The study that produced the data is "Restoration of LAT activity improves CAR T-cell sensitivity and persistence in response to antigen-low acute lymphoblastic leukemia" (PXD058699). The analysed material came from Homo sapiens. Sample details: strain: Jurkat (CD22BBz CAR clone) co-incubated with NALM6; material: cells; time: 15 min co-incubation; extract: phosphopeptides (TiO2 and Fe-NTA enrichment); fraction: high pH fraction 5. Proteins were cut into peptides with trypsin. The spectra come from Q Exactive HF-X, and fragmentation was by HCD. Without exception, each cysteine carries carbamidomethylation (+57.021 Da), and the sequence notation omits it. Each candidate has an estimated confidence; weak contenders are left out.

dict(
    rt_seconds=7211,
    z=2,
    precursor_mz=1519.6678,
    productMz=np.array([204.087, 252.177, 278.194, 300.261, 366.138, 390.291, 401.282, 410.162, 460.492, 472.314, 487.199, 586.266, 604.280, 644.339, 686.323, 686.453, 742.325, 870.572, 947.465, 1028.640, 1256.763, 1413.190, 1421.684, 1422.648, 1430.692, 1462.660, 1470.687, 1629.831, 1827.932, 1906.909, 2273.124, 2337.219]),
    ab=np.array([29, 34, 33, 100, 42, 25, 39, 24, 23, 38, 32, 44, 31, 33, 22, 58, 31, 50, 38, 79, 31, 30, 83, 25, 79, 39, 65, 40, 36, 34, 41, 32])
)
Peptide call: SQASMVINS[+79.9663]DT[+79.9663]DDEEEVSAALTLAHLK[+4.0251] (confidence 40%); S[+79.9663]QASMVINSDT[+79.9663]DDEEEVSAALTLAHLK[+4.0251] (confidence 30%); S[+79.9663]QASMVINS[+79.9663]DTDDEEEVSAALTLAHLK[+4.0251] (confidence 10%); SQAS[+79.9663]MVINSDT[+79.9663]DDEEEVSAALTLAHLK[+4.0251] (confidence 5%)
Too few site-determining ions to place the modification firmly.
Species: Homo sapiens
Neutral mass: 3037.321 Da
Ion assignments under the best match: {"y3": 401.282, "y4": 472.314, "y6": 686.453, "y8": 870.572, "y10": 1028.640, "y12": 1256.763, "y15": 1629.831, "b6": 604.280, "y17-H3PO4": 1827.932, "b5-H2O": 487.199, "b6-H2O": 586.266, "parent-H3PO4(2+)": 1470.687}